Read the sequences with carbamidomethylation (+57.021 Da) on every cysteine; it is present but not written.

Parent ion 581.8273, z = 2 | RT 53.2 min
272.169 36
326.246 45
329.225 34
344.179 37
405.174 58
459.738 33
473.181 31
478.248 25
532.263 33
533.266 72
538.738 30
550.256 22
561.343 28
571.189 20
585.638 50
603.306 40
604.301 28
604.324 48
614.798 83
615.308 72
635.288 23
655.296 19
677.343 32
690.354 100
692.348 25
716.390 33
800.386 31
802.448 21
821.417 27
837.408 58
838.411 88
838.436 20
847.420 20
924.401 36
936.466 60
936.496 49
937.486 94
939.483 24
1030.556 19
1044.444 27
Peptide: LIVFSAPSGSGK - 90%
Calculated mass: 1161.6394 Da
Matched intensity: 23%
Cleavages seen: 5 of 11
From protein: Guanylate kinase (gmk, A0A1M5RZX3)
Residues: 6-17
Organism: Flavobacterium johnsoniae
Observed mass: 1161.640 Da
Order not shown by the fragments: P7-K12
What each peak is: 690.354 y8, 936.466 y10, 837.408 y9, 326.246 b3, 603.306 y7, 459.738 y10-H2O²⁺, 532.263 y6

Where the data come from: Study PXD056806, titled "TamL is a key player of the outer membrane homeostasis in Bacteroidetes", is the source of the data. The material is from Flavobacterium johnsoniae. Sample conditions: medium: CYE medium. Digest: trypsin. Acquisition was done on timsTOF Pro.